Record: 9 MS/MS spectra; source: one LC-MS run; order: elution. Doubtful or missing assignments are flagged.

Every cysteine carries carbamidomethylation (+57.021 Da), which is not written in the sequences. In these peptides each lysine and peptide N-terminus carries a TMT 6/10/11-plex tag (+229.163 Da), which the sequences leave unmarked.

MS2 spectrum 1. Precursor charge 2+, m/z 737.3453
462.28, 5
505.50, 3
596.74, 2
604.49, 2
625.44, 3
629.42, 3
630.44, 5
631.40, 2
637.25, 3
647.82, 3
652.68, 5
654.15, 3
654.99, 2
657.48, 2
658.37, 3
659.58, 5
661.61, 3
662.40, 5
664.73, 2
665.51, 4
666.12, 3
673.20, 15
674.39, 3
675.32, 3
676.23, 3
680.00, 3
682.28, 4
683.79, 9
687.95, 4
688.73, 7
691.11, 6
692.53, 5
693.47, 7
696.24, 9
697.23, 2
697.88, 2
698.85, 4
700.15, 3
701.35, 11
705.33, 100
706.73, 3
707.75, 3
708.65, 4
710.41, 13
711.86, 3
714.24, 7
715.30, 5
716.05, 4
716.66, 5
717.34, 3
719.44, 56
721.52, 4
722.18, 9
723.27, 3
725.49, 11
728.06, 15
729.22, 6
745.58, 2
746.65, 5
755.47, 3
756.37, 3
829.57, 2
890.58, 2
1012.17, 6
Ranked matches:
- M(ox)QTYQDAESR [70%]
- something else [30%]
Identified fragments: 462.28 [y4+], 705.33 [y6+], 728.06 [prec-H2O++]

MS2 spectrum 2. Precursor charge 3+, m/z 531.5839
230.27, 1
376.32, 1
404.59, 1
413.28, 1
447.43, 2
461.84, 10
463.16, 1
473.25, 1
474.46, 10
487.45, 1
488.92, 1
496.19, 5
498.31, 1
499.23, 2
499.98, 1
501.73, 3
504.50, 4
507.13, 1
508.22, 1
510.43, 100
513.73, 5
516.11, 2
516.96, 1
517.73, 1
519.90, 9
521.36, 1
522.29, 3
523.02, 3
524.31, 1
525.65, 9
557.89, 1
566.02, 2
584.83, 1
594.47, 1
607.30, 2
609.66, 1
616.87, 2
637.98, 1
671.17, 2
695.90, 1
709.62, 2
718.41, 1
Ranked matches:
- RYEEDM(ox)YWR [90%]
Calculated mass: 1591.7292 Da
Identified fragments: 461.84 [b5++], 513.73 [y7-H2O++], 523.02 [y7++], 525.65 [prec-H2O+++], 616.87 [b7++]

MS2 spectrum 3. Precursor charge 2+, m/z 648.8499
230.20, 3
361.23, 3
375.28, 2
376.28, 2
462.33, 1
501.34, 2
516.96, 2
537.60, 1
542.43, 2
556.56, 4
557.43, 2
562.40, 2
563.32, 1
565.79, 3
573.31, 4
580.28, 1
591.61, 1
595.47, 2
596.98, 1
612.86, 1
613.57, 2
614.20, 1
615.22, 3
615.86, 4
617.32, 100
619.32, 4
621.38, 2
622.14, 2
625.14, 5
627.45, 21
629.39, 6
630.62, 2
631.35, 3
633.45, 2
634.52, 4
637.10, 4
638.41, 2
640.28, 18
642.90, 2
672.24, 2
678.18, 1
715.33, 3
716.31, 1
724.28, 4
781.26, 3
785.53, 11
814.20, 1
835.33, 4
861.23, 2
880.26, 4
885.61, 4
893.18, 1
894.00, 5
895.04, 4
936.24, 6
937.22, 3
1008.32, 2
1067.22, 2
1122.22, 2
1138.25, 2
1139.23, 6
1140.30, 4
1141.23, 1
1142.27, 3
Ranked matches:
- MTYVGVGANR [99%]
Calculated mass: 1295.6859 Da
Identified fragments: 361.23 [b1+], 573.31 [y6+], 625.14 [b3+], 724.28 [b4+], 781.26 [b5+], 835.33 [y8+], 880.26 [b6+], 936.24 [y9+]

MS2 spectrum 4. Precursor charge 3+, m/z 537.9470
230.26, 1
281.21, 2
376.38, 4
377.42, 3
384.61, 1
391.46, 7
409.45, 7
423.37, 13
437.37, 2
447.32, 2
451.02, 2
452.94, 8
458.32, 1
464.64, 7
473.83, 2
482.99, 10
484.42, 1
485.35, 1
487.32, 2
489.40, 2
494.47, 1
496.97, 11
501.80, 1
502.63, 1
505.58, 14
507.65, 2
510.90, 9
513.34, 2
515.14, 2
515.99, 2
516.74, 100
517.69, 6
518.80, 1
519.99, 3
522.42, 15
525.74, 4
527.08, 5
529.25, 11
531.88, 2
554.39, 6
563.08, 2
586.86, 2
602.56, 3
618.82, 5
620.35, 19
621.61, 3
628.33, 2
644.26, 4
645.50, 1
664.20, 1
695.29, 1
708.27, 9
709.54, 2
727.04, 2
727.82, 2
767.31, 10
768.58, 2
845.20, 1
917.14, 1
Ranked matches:
- SFPM(ox)HFDEK [99%]
Calculated mass: 1610.8169 Da
Identified fragments: 376.38 [y1+], 423.37 [b5++], 452.94 [y5++], 496.97 [b6++], 505.58 [y2+], 554.39 [b7++], 618.82 [b8++], 620.35 [y3+], 708.27 [b4+], 767.31 [y4+]

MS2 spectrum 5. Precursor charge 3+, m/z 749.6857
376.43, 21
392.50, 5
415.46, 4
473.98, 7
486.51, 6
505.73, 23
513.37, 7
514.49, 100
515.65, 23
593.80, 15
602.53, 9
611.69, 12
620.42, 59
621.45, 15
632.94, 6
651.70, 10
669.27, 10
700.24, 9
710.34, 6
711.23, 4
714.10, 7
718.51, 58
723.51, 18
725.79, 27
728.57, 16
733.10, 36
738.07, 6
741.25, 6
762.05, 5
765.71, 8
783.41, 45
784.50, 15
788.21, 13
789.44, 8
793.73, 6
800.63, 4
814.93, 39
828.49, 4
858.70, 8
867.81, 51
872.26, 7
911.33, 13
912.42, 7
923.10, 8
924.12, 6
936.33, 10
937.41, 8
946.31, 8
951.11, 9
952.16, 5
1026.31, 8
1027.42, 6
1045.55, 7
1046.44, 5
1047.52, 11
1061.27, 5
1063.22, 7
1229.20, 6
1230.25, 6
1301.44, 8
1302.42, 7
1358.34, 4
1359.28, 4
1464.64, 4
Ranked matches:
- QGVPNWDCDYYDEK [99%]
Calculated mass: 2246.0356 Da
Identified fragments: 376.43 [y1+], 392.50 [y4++], 415.46 [b2+], 473.98 [y5++], 486.51 [a3+], 514.49 [b3+], 515.65 [b3+ iso1], 593.80 [b8++], 602.53 [y3-H2O+ or y7-H2O++], 611.69 [y7++ or b4+], 620.42 [y3+], 621.45 [y3+ iso1], 651.70 [b9++], 669.27 [y8++], 725.79 [b5+], 733.10 [b10++], 762.05 [y9++], 783.41 [y4+], 784.50 [y4+ iso1], 858.70 [y11-H2O++], 867.81 [y11++], 872.26 [b12++], 1464.64 [b10+]

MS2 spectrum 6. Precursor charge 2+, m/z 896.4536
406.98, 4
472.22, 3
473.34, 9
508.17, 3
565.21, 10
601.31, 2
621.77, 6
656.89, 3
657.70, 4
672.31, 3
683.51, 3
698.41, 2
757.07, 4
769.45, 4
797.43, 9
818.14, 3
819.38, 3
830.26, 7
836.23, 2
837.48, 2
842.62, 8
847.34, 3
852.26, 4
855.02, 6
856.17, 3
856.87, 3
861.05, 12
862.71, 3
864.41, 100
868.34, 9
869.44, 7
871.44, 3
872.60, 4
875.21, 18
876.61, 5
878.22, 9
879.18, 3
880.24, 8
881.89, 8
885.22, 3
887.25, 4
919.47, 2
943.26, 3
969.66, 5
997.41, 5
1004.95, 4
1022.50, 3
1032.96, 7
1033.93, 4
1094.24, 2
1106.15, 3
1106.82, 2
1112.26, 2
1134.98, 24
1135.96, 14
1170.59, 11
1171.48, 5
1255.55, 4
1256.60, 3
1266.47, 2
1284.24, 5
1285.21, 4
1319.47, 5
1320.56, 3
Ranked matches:
- AYSFAM(ox)GCWPK [90%]
Calculated mass: 1790.8890 Da
Identified fragments: 473.34 [y2+], 698.41 [b4+], 769.45 [b5+], 876.61 [y5+], 1319.47 [b9+], 1320.56 [b9+ iso1]

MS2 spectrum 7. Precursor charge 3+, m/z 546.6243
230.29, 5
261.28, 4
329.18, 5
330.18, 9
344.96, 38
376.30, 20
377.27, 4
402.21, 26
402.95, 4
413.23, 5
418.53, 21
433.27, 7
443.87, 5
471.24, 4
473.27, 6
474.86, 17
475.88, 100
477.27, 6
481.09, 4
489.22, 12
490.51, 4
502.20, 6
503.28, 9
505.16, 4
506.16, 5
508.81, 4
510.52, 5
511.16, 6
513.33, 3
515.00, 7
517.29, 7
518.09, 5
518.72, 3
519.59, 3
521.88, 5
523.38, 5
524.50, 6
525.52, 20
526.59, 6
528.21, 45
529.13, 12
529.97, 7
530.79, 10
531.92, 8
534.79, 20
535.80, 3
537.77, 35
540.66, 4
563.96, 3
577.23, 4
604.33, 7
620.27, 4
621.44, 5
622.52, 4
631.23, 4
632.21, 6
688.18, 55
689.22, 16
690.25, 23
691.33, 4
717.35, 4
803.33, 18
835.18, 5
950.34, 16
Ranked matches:
- EVMVNM(ox)LNSLSR [40%]
- something else [60%]
Identified fragments: 344.96 [y6++], 418.53 [y7++], 475.88 [y8++], 525.52 [y9++], 688.18 [b4+], 950.34 [y8+]

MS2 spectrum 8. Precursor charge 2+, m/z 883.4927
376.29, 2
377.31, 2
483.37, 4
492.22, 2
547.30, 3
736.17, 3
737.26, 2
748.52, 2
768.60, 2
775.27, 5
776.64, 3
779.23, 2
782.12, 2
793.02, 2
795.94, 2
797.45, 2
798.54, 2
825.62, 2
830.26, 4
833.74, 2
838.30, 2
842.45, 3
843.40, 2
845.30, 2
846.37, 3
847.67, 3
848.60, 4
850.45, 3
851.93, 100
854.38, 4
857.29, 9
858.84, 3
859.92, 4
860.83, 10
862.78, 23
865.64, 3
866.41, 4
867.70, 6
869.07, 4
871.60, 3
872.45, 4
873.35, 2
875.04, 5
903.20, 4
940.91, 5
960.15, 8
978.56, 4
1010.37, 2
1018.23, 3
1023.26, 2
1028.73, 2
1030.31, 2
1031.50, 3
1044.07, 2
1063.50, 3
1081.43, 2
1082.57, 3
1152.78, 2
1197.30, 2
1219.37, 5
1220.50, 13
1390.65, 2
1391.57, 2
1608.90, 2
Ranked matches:
- M(ox)AVPTCLLQMK [90%]
Calculated mass: 1764.9706 Da
Identified fragments: 376.29 [y1+], 547.30 [b3+], 748.52 [y4+], 1390.65 [b10+]

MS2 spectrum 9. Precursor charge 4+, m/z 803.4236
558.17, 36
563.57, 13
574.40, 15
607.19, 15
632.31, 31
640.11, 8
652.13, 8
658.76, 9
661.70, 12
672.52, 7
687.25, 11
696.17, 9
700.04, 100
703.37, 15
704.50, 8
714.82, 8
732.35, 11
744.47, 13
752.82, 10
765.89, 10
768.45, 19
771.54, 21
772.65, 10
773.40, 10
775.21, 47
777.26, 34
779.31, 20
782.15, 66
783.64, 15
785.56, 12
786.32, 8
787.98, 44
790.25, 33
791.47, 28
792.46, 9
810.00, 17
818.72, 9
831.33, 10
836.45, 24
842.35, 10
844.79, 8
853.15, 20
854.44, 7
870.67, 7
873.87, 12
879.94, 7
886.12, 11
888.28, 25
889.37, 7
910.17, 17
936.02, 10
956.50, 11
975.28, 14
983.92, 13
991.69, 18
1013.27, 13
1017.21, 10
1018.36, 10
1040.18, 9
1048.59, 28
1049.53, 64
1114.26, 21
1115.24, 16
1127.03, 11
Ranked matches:
- IRPLTSLDHPQSPFYDPEGGSITQVAR [99%]
Calculated mass: 3209.6672 Da
Identified fragments: 558.17 [b13+++ or y11++], 563.57 [b8++], 574.40 [y5+], 632.31 [b9++], 687.25 [y6+], 700.04 [b16+++], 744.47 [b11++], 775.21 [b18+++], 787.98 [b12++], 831.33 [y8+], 870.67 [y9-H2O+], 879.94 [b22+++], 910.17 [b14++], 975.28 [y18++], 991.69 [b15++], 1049.53 [b16++]

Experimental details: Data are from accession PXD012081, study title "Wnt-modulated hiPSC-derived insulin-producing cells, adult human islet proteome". In terms of species, the sample is from Homo sapiens. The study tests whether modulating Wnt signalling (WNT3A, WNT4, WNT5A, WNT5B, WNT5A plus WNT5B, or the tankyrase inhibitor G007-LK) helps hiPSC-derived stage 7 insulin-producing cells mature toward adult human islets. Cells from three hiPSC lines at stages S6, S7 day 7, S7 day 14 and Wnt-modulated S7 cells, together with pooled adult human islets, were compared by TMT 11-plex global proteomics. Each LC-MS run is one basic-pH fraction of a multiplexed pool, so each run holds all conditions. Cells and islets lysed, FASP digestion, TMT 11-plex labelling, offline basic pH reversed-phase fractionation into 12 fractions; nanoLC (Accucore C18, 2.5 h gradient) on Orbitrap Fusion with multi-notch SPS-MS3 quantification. Sample details: run type: fraction series; material: hiPSC-derived pancreatic endocrine cells and adult pancreatic islets (mixed in TMT pool); extract: basic pH reversed-phase peptide fraction. Proteolysis was carried out with trypsin. Measured on Orbitrap Fusion (CID). Fragment m/z values are accurate only to about 0.5.